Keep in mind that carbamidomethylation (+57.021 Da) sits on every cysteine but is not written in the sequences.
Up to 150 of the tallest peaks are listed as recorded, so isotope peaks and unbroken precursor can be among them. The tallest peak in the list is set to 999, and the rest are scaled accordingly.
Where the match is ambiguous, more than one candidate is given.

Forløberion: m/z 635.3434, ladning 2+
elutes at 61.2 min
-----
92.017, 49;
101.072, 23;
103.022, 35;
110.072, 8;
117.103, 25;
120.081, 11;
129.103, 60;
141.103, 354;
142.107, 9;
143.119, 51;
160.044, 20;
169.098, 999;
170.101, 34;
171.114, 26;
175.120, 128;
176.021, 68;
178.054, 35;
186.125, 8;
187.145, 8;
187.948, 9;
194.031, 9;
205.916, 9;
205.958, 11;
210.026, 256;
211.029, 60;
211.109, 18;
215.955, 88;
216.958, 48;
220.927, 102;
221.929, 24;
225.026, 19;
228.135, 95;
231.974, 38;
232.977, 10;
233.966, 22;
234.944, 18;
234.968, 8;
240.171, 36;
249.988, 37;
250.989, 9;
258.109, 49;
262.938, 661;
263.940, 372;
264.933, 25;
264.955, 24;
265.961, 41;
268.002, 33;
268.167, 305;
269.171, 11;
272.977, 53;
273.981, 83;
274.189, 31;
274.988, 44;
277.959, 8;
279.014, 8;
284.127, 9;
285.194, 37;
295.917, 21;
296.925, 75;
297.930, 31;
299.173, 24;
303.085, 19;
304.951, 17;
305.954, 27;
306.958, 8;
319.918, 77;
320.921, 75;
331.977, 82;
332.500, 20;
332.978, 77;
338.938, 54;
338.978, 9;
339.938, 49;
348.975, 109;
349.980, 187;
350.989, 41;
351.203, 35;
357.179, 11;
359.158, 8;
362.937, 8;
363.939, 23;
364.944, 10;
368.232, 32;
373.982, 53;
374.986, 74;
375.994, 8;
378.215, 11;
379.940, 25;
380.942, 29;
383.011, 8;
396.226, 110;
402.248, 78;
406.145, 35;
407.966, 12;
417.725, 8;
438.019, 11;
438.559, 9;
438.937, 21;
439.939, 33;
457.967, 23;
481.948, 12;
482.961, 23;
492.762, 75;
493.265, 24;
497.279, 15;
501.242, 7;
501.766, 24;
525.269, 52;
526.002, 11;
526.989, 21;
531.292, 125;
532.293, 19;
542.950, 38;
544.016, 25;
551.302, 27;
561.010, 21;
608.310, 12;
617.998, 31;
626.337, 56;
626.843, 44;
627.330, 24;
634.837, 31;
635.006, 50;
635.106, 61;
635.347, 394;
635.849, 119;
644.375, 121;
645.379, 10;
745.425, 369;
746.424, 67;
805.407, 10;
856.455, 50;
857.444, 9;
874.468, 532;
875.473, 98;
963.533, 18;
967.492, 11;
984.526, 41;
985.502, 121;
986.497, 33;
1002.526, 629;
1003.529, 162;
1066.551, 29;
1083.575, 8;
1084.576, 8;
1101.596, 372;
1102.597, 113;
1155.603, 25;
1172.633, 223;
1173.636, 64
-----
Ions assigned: 175.120 y1; 274.189 y2; 402.248 y3; 531.292 y4; 644.375 y5; 745.425 y6; 874.468 y7; 1002.526 y8; 501.766 y8 2+; 1101.596 y9; 551.302 y9 2+; 1172.633 y10; 169.098 b2; 268.167 b3; 396.226 b4; 525.269 b5; 856.455 y7-H2O; 857.444 y7-NH3; 985.502 y8-NH3; 492.762 y8-H2O 2+; 1083.575 y9-H2O; 1084.576 y9-NH3; 1155.603 y10-NH3; 378.215 b4-H2O; 608.310 b6-H2O; 141.103 a2; 240.171 a3; 368.232 a4; 626.337 precursor-H2O 2+; 635.347 precursor 2+; 143.119 int. AV-CO; 171.114 int. AV; 228.135 int. VQ; 258.109 int. QE; 299.173 int. AVQ; 357.179 int. VQE; 359.158 int. QET; 101.072 imm Q; 142.107 a2 isotope; 170.101 b2 isotope; 269.171 b3 isotope; 493.265 y8-H2O 2+ isotope; 532.293 y4 isotope; 626.843 precursor-H2O 2+ isotope; 635.849 precursor 2+ isotope; 645.379 y5 isotope; 746.424 y6 isotope; 875.473 y7 isotope; 986.497 y8-NH3 isotope; 1003.529 y8 isotope; 1102.597 y9 isotope; 1173.636 y10 isotope
Candidate sequences:
1) PAVQETIEQVR (0.99)
Modified residues: none | Molecular formula: C54H92N16O19 | Calculated monoisotopic mass: 1268.6725 Da | Matched intensity: 59% | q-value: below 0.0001 | Stretches of unproven order: none

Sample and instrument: Peptides were produced with trypsin as the protease. Source instrument: Q Exactive.